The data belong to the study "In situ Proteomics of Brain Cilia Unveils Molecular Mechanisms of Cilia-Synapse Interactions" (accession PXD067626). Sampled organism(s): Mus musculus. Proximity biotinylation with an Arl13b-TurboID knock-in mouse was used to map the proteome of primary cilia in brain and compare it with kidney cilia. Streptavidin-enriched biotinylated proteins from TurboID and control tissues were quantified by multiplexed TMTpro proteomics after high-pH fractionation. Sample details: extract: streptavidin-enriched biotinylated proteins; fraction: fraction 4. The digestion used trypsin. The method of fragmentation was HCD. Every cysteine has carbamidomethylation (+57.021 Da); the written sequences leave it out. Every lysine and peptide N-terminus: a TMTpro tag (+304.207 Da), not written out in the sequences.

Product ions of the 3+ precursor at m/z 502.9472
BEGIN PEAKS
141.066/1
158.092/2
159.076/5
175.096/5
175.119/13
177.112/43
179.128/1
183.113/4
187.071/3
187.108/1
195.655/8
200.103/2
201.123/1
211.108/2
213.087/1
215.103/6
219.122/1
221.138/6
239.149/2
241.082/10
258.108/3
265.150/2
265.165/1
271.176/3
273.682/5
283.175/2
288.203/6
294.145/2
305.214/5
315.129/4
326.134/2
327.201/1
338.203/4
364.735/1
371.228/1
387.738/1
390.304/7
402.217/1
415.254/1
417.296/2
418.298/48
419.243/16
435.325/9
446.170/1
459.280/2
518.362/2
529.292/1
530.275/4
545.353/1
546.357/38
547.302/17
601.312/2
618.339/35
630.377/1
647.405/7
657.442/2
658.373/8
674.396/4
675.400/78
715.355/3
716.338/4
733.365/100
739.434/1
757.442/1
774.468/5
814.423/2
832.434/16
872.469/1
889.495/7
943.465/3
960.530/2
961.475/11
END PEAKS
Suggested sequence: IQEVDAQMLR (almost certain, 99%)
Mods: only the fixed ones
Formula: C58[13C]7H112N16[15N]2O20S
Monoisotopic mass: 1505.8197 Da
Share of listed intensity explained: 78%
Cleavages seen: 9 of 9
Order not fixed by the main ion series: none
Peak identities:
mz,ion
733.365,y6
675.400,b3
418.298,b1
546.357,b2
618.339,y5
547.302,y4
832.434,y7
419.243,y3
175.119,y1
961.475,y8
658.373,b3-NH3
390.304,a1
647.405,a3
889.495,b5
288.203,y2
215.103,internal VD
159.076,internal DA-CO
305.214,cleaved tag
774.468,b4
530.275,y4-NH3
716.338,y6-NH3
315.129,internal DAQ
715.355,y6-H2O
187.071,internal DA
258.108,internal QE
943.465,y8-H2O
271.176,y2-NH3
601.312,y5-NH3
200.103,internal AQ
960.530,b6
158.092,y1-NH3
814.423,y7-H2O
518.362,a2
529.292,y4-H2O
402.217,y3-NH3
446.170,internal DAQM
757.442,b4-NH3
872.469,b5-NH3
187.108,internal VD-CO